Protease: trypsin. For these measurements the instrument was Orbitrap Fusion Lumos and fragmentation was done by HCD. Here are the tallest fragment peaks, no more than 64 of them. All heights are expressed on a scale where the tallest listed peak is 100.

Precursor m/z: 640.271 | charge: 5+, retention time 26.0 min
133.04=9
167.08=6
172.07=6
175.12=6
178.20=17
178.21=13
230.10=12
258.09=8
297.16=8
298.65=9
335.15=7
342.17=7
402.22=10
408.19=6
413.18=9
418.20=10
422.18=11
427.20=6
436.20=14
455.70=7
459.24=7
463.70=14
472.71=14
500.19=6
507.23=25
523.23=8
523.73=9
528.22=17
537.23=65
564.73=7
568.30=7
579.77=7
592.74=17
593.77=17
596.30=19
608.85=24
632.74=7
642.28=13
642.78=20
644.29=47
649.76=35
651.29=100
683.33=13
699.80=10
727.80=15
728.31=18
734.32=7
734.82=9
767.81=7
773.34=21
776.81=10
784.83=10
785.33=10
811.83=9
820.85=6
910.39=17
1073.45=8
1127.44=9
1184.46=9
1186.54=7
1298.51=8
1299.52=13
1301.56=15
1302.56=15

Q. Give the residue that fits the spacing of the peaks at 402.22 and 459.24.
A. The separation is 57.02, consistent with glycine (G) at residue mass 57.02.

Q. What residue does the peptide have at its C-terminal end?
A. Arginine [R].

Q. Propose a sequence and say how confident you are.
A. [TMT6plex]-GDGHSC[Carbamidomethyl]TEIDPC[Carbamidomethyl]ANGVNGGC[Carbamidomethyl]HEHATC[Carbamidomethyl]R
P(correct): 0.99
Other possibilities: nothing close

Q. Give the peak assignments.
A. imm C(cam) (133.04), internal NG (172.07), y1 (175.12), internal PC[Carbamidomethyl]-28 (230.10), internal PC[Carbamidomethyl] (258.09), b4^2 (298.65), y2 (335.15), b5^2 (342.17), b2 (402.22), b6-18^2 (413.18), b6^2 (422.18), y3 (436.20), y7^2 (455.70), b3 (459.24), b7-18^2 (463.70), b7^2 (472.71), internal PC[Carbamidomethyl]ANG (500.19), y4 (507.23), b8-18^2 (528.22), b8^2 (537.23), a4 (568.30), y10^2 (592.74), b9^2 (593.77), b4 (596.30), b10-18^2 (642.28), b10-18^2 M+1 (642.78), y5 (644.29), y11^2 (649.76), b10^2 (651.29), b5 (683.33), y13^2 (727.80), y13^2 M+1 (728.31), y6 (773.34), y14^2 (784.83), y14^2 M+1 (785.33), y15-17^2 (811.83), y7 (910.39), b8 (1073.45), y9 (1127.44), y10 (1184.46), b9 (1186.54), y11 (1298.51), b10 (1301.56), b10 M+1 (1302.56)

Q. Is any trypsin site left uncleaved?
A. None were missed.